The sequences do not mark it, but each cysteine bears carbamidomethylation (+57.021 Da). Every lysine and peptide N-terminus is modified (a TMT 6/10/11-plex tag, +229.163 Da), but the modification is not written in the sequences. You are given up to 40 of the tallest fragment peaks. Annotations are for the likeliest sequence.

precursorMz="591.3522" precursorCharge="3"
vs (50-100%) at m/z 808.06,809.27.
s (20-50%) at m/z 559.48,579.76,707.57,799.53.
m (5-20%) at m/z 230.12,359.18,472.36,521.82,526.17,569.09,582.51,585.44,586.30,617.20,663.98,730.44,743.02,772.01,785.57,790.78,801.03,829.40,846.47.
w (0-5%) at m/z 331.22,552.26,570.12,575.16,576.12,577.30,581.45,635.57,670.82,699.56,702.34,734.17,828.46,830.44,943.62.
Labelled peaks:
331.22	a1
359.18	b1
472.36	y7++
521.82	y8++
586.30	y6
617.20	b5
635.57	y11++
663.98	y12++
670.82	b10++
699.56	b11++
702.34	a6
707.57	y13++
730.44	b6
743.02	b12++
799.53	b13++
829.40	b7
830.44	b7 iso1
943.62	y7
Hits:
  ESGGGLVKPGGSLR (0.99)
PTMs: only the fixed ones | Calculated monoisotopic mass: 1771.0358 Da | Precursor error: -0.6 ppm | Matched intensity: 30% | Bond coverage: 11 of 13 | Residues the ladder does not order: P9-G10

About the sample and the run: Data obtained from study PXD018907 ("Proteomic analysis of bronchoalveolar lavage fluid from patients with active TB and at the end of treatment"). The sample was taken from Homo sapiens. Recorded for this sample: material: bronchoalveolar lavage fluid supernatant; mixed groups: active TB pretreatment and end of treatment in one TMT set; extract: albumin and IgG depleted, C18 StageTip fractionated peptides; fraction: fraction 5. Proteins were digested with trypsin. Setup: Orbitrap Fusion Lumos, CID. Fragments were measured at unit resolution, so match them within 0.5 m/z.